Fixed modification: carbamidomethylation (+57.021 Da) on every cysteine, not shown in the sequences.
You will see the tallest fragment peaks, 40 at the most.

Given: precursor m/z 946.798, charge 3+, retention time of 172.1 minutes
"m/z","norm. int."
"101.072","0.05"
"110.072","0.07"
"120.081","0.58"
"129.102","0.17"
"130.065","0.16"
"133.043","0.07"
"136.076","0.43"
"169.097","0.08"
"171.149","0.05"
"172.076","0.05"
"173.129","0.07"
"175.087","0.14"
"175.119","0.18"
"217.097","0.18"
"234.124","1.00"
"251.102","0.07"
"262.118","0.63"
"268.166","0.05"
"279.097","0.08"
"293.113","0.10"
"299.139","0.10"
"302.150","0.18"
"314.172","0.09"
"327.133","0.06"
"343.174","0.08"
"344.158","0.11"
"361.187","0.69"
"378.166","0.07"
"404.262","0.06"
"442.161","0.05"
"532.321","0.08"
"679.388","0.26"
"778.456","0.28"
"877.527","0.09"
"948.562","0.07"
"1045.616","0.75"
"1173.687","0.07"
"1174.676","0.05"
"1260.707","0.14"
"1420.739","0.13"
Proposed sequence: NFVVDYYETSSLCSQPAVVFQTKR
Posterior probability: 99%
Could also be: none
Elemental formula: C127H192N32O40S; Measured neutral mass: 2837.372 Da; Order not fixed by the main ion series: N1-F2, V4-L12, S14-Q15, T22-K23
Explained peaks: 101.07 imm(Q) | 120.08 imm(F) | 133.04 imm(C(cam)) | 136.08 imm(Y) | 169.10 int PA | 175.12 y1 | 234.12 a2 | 251.10 int DY-CO | 262.12 b2 | 268.17 int PAV | 279.10 int DY | 293.11 int YE | 299.14 int YY-CO | 314.17 int VVD | 327.13 int YY | 343.17 b3-H2O | 344.16 b3-NH3 | 361.19 b3 | 378.17 int VDY | 404.26 y3 | 442.16 int DYY | 532.32 y4 | 679.39 y5 | 778.46 y6 | 877.53 y7 | 948.56 y8 | 1045.62 y9 | 1260.71 y11 | 1420.74 y12

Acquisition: Species of origin: Homo sapiens. Recorded for this sample: material: peripheral blood mononuclear cells; treatment: inflammatory stimulation plus dexamethasone; extract: cytoplasmic proteins. Digested with trypsin. The peptide ions were fragmented by HCD.